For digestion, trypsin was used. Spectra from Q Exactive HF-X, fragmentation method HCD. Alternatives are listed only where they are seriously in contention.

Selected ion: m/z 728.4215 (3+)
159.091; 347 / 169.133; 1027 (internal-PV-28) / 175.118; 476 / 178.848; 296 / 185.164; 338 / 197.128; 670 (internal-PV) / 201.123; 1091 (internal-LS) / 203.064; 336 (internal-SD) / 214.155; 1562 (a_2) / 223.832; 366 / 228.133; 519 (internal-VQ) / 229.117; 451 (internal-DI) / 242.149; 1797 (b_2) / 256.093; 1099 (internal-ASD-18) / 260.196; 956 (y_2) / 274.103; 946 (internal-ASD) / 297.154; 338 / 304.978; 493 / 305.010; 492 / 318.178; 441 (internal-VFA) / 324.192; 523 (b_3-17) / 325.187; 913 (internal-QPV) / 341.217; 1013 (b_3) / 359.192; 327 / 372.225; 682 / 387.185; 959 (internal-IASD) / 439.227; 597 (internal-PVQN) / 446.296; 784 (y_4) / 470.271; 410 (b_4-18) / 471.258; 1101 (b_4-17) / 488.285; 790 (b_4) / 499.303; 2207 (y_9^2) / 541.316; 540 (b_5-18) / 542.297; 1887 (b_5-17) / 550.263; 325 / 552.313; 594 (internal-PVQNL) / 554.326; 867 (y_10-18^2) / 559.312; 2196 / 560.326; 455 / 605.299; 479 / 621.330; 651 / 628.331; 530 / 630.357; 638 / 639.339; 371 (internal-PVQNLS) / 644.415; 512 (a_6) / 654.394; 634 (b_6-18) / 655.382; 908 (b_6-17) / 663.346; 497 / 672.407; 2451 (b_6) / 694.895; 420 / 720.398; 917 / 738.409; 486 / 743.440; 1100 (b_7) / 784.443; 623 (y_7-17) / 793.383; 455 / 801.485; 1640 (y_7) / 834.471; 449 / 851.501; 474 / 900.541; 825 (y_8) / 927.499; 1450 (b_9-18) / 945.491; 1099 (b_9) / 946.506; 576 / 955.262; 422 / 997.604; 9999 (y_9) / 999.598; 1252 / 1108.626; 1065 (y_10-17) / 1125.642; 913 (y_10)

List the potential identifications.
QIVFAIASDIQPVQNLSVLK - 99%

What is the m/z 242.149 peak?
Peak m/z 242.149 -> b_2: the first 2 residues (QI), charge 1+.

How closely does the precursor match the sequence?
The theoretical value, m/z 728.4193, yields a relative error of +3.0 ppm.